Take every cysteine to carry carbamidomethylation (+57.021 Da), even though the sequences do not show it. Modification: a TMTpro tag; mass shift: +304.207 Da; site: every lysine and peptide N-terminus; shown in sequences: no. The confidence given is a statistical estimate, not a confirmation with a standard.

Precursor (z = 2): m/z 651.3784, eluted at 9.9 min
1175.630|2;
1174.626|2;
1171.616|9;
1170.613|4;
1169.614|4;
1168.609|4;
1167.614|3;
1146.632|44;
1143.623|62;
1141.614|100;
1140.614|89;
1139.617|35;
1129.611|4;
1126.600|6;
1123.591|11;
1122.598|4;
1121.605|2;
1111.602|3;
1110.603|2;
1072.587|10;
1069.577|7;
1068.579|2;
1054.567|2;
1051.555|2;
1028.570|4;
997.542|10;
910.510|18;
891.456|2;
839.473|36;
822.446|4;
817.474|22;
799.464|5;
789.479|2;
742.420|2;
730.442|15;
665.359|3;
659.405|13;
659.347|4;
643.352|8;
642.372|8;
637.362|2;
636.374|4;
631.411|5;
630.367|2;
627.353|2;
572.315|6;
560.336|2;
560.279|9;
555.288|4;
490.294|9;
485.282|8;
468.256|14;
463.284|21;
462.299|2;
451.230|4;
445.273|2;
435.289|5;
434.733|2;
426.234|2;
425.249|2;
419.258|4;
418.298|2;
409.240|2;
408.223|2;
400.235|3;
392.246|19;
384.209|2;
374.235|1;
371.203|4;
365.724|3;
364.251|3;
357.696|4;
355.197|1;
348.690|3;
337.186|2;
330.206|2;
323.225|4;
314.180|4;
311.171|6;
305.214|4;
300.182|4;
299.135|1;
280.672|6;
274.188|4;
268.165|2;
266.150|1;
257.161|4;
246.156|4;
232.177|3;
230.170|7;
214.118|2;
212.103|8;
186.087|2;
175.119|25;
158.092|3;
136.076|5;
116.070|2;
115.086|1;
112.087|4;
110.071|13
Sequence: SAPVASPNVR
How sure: 99%
Precursor mass error: -0.1 ppm
Bonds covered: 8 of 9
Observed mass: 1300.742 Da
Residues whose order the peaks leave open: P7-N8
Ions assigned: immonium R-NH3 112.087 | y(1)-NH3 158.092 | y(1) 175.119 | y(2)-NH3 257.161 | internal APV 268.165 | y(2) 274.188 | internal SPN 299.135 | intact tag 305.214 | internal PNV 311.171 | internal PVAS 355.197 | a(1) 364.251 | y(3)-NH3 371.203 | b(1) 392.246 | a(2) 435.289 | b(2)-H2O 445.273 | b(2) 463.284 | y(4)-NH3 468.256 | y(4) 485.282 | y(5)-NH3 555.288 | b(3) 560.336 | y(5) 572.315 | a(4) 631.411 | precursor-H2O(2+) 642.372 | y(6) 643.352 | b(4) 659.405 | b(5) 730.442 | y(7) 742.420 | a(6) 789.479 | b(6)-H2O 799.464 | b(6) 817.474 | y(8)-NH3 822.446 | y(8) 839.473 | y(9) 910.510 | b(8) 1028.570 | b(9)-NH3 1110.603

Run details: Sample from Mus musculus. Sample details: extract: streptavidin-enriched biotinylated proteins; fraction: fraction 6. Digestion enzyme: trypsin. Fragmentation | HCD.